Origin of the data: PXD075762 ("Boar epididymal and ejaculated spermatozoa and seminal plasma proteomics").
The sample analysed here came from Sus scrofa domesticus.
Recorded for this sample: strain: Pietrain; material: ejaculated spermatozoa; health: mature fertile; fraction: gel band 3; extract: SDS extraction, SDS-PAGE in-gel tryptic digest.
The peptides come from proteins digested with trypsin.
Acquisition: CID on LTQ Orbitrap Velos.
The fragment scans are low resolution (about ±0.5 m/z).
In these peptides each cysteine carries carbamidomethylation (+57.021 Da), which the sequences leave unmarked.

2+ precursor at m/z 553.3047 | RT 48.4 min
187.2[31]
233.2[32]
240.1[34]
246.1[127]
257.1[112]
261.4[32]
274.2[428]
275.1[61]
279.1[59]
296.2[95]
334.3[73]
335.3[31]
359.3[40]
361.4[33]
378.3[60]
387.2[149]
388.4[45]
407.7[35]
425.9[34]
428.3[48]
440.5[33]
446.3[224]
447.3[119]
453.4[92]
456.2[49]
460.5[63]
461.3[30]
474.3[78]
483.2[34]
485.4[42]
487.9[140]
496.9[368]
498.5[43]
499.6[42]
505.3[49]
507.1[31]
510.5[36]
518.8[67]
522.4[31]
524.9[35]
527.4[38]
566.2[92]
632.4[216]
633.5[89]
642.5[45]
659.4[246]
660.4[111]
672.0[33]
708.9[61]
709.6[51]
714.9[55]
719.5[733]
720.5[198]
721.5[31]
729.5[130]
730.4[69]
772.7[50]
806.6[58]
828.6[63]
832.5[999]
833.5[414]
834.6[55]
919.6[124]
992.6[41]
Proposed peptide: ICLSSVSLAR, very high
Modified residues: only the fixed ones | Molecular formula: C46H84N14O15S | Calculated mass: 1104.5961 Da | Protein match: Uncharacterized protein isoform X1 (A0A481DPY1) | Residues: 36-45 | Measured neutral mass: 1104.595 Da | Residues the ladder does not order: S5-V6, S7-R10
Matched peaks:
187.2[31] (?)
233.2[32] (?)
240.1[34] (?)
246.1[127] (a2 or y2)
257.1[112] (?)
261.4[32] (?)
274.2[428] (b2)
275.1[61] (?)
279.1[59] (?)
296.2[95] (?)
334.3[73] (?)
335.3[31] (?)
359.3[40] (?)
361.4[33] (?)
378.3[60] (?)
387.2[149] (b3)
388.4[45] (b3 isotope)
407.7[35] (?)
425.9[34] (?)
428.3[48] (y4-H2O)
440.5[33] (?)
446.3[224] (y4)
447.3[119] (?)
453.4[92] (?)
456.2[49] (b4-H2O)
460.5[63] (?)
461.3[30] (?)
474.3[78] (b4)
483.2[34] (?)
485.4[42] (?)
487.9[140] (y9-H2O^2)
496.9[368] (y9^2)
498.5[43] (?)
499.6[42] (?)
505.3[49] (?)
507.1[31] (?)
510.5[36] (?)
518.8[67] (?)
522.4[31] (?)
524.9[35] (?)
527.4[38] (y5-H2O)
566.2[92] (?)
632.4[216] (y6)
633.5[89] (y6 isotope)
642.5[45] (?)
659.4[246] (?)
660.4[111] (b6)
672.0[33] (?)
708.9[61] (?)
709.6[51] (?)
714.9[55] (?)
719.5[733] (y7)
720.5[198] (y7 isotope)
721.5[31] (?)
729.5[130] (b7-H2O)
730.4[69] (b7-H2O isotope)
772.7[50] (?)
806.6[58] (?)
828.6[63] (?)
832.5[999] (y8)
833.5[414] (y8 isotope)
834.6[55] (?)
919.6[124] (?)
992.6[41] (y9)